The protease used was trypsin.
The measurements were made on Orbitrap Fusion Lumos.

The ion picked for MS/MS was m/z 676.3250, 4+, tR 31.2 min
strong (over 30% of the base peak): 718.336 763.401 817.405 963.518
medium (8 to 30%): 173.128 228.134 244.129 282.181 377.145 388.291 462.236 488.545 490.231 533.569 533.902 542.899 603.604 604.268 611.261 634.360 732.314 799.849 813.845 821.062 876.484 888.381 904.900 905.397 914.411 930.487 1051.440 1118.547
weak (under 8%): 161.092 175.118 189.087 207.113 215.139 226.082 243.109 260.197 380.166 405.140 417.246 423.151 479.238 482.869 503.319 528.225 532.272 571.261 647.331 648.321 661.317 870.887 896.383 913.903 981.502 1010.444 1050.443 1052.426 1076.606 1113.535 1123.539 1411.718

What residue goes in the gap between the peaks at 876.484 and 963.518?
Between the peaks lies a gap of 87.034, matching serine (S), for which the residue mass is 87.032.

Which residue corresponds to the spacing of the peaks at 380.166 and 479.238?
Peak-to-peak difference 99.072; matches valine (V), residue mass 99.068.

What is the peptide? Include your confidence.
  NQHVYHGGNFHGDYISLEMDKLK (near certain, 99%)

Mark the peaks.
b2-NH3: 226.082
b2: 243.109
y2: 260.197
b3: 380.166
y3: 388.291
b4: 479.238
b13+++: 488.545
y4: 503.319
b14+++: 542.899
y5: 634.360
b13++: 732.314
y6: 763.401
b14++: 813.845
y7: 876.484
b16-H2O++: 904.900
b16-NH3++: 905.397
b16++: 913.903
b16++ isotope: 914.411
y8: 963.518
y9: 1076.606
y12: 1411.718

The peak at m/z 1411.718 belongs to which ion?
The peak at m/z 1411.718 is y12: the last 12 residues (GDYISLEMDKLK), charge 1+.

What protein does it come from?
Histidine ammonia-lyase (Fjoh_1109, A5FKY3), residues 328 to 350.

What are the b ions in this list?
b2, b3, b4, b13, b14 and b16.

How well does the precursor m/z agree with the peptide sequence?
The calculated m/z equals 676.3250; accordingly, the error equals +0.1 ppm.